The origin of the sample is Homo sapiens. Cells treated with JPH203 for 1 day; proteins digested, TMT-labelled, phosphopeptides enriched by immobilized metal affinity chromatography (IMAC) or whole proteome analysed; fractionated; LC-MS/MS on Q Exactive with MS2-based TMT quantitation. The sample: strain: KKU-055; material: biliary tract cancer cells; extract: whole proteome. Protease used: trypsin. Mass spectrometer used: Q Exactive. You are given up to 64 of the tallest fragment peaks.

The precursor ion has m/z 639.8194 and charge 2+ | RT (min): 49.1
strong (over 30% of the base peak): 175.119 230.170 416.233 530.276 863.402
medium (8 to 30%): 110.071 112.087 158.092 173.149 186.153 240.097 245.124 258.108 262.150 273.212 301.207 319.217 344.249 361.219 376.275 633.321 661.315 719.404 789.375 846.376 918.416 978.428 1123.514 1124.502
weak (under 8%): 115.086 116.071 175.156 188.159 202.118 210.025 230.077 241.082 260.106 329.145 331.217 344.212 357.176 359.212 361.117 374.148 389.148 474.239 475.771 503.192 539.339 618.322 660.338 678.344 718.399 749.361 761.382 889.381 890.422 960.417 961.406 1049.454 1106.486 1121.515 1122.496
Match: [TMT6plex]-AN[Deamidated]NMQEVSR (confident)
Formula: C48[13C]4H88N15[15N]O19S
Explained intensity: 73%
Bonds covered: 8 of 8
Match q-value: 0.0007
Precursor neutral mass: 1277.624 Da
Order not fixed by the main ion series: none
Fragment annotation:
- 175.12: y1 +R
- 262.15: y2 +S
- 361.22: y3 +V
- 618.32: y5 +QE
- 749.36: y6 +M
- 863.40: y7 +N
- 978.43: y8 +N[Deamidated]
- 301.21: b1 +[TMT6plex]-A
- 416.23: b2 +N[Deamidated]
- 530.28: b3 +N
- 661.32: b4 +M
- 789.38: b5 +Q
- 918.42: b6 +E
- 158.09: y1-17
- 245.12: y2-17
- 846.38: y7-17
- 960.42: y8-18
- 961.41: y8-17
- 273.21: a1
- 633.32: a4
- 761.38: a5
- 890.42: a6
- 230.08: int. N[Deamidated]N
- 240.10: int. QE-18
- 258.11: int. QE
- 260.11: int. MQ
- 357.18: int. QEV
- 361.12: int. N[Deamidated]NM
- 374.15: int. NMQ
- 389.15: int. MQE
- 503.19: int. NMQE
- 112.09: immonium R-17
- 230.17: intact tag